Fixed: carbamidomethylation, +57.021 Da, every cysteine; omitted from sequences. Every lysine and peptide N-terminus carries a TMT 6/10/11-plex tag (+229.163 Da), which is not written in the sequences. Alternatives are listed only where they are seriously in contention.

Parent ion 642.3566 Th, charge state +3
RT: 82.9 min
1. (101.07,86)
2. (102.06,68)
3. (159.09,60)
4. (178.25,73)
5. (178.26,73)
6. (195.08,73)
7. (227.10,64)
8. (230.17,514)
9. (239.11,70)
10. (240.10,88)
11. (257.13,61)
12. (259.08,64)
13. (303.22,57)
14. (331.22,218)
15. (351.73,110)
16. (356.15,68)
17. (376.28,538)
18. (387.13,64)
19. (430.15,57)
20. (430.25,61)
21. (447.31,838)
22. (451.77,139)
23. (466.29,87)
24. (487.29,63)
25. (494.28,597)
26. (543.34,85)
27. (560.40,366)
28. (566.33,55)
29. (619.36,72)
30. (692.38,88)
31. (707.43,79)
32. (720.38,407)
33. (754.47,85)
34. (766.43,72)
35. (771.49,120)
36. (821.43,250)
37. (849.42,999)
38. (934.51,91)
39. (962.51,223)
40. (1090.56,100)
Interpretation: TYPEEIQQM[Oxidation]IAK
Estimated probability: 99%
Chemical formula: C80[13C]8H143N17[15N]2O26S
Calculated monoisotopic mass: 1924.0381 Da
Mass error: +5.1 ppm
Protein: YdjI (Dhaf_3078, B8G040)
Neutral mass: 1924.048 Da
Cleavage: one end was not made by the enzyme
Residues whose order the peaks leave open: P3-E4
Annotated peaks:
* 101.07 = Q immonium
* 102.06 = E immonium
* 227.10 = int(PE)
* 230.17 = intact tag
* 257.13 = int(QQ)
* 303.22 = a1
* 331.22 = b1
* 356.15 = int(PEE)
* 376.28 = y1
* 447.31 = y2
* 466.29 = a2
* 494.28 = b2
* 560.40 = y3
* 692.38 = a4
* 707.43 = y4
* 720.38 = b4
* 771.49 = y5-CH4SO
* 821.43 = a5
* 849.42 = b5
* 934.51 = a6
* 962.51 = b6
* 1090.56 = b7

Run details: Species of origin: Desulfitobacterium hafniense DCB-2. Sample details: strain: DCB-2; material: cells; extract: OFF-Gel peptide fraction; fraction: 02. Digestion: trypsin. Fragmentation: HCD; instrument: Orbitrap Fusion Lumos.